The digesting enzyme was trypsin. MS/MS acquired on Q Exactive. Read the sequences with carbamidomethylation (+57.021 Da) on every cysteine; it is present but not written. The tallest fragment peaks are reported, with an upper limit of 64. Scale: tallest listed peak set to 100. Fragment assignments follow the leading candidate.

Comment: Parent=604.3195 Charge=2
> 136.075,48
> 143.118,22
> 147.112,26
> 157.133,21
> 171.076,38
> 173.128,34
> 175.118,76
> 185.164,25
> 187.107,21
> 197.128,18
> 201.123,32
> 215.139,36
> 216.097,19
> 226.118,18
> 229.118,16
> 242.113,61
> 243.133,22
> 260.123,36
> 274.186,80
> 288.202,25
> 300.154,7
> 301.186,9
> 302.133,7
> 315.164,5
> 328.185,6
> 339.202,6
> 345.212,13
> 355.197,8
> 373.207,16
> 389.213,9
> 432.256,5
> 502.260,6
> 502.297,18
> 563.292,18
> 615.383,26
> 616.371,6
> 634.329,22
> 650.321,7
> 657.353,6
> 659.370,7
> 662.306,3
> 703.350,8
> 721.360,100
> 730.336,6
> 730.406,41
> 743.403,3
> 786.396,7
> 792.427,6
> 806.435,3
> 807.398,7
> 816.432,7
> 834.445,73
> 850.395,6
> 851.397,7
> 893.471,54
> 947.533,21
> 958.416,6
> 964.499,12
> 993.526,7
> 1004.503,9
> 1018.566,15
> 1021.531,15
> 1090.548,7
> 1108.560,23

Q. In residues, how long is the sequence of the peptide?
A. It contains 10 residues.

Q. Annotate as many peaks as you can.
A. 136.075 is imm. Y, 175.118 is y1, 187.107 is b2, 274.186 is y2, 315.164 is b3, 328.185 is int. IN(+0.98)V, 389.213 is y3, 502.260 is y8-H2O++, 502.297 is y4, 615.383 is y5, 730.406 is y6, 893.471 is y7, 1004.503 is y8-NH3, 1021.531 is y8, 1090.548 is y9-H2O, 1108.560 is y9

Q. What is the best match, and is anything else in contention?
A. VSQYDIIN(+0.98)VR [99%]

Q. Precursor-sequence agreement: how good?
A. Calculated m/z 604.3195 implies an error of 0.0 ppm.

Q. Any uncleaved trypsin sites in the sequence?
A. It has none.

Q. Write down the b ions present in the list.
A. b2 and b3.